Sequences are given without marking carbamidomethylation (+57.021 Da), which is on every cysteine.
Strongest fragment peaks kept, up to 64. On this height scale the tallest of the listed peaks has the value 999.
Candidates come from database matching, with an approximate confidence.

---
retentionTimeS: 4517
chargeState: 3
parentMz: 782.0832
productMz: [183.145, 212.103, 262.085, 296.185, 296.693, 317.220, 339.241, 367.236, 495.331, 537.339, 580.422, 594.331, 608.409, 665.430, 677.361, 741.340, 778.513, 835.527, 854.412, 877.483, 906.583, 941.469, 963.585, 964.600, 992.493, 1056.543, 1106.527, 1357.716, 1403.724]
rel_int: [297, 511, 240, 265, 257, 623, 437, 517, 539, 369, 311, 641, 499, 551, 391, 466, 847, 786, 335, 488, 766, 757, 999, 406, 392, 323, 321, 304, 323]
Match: KPIGVLGIGAGPNNDSLM[Oxidation]NYGIK, confident, 99%
Modifications: oxidation on M18
Mass error: +0.9 ppm
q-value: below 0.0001
Protein: Polysaccharide pyruvyl transferase domain-containing protein (SP_0355, A0A0H2UNJ0)
Species: Streptococcus pneumoniae
Measured neutral mass: 2343.228 Da
Residues the ladder does not order: K1-I3, G4-V5, P12-D15, S16-M18, N19-Y20, G21-K23
Assignments:
212.103 internal PN
262.085 internal M[Oxidation]N
317.220 y3
339.241 b3
495.331 b5
537.339 internal PIGVLG
594.331 y5
608.409 b6
665.430 b7
677.361 y6-64
778.513 b8
835.527 b9
906.583 b10
941.469 y8
963.585 b11
992.493 y9-64

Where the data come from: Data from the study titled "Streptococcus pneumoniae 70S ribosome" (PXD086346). Source species: Streptococcus pneumoniae TIGR4. The study checks for ribosomal protein bL27 and its N-terminal processing in purified 70S ribosomes of Streptococcus pneumoniae. Ribosomes from wild-type TIGR4 are compared with those from a TIGR4 mutant lacking the Prp protease, one run each. Experimental condition: strain: TIGR4; material: purified 70S ribosome; extract: in-gel trypsin digest, three gel slices. Proteolysis was carried out with trypsin. Data were collected on Q Exactive HF.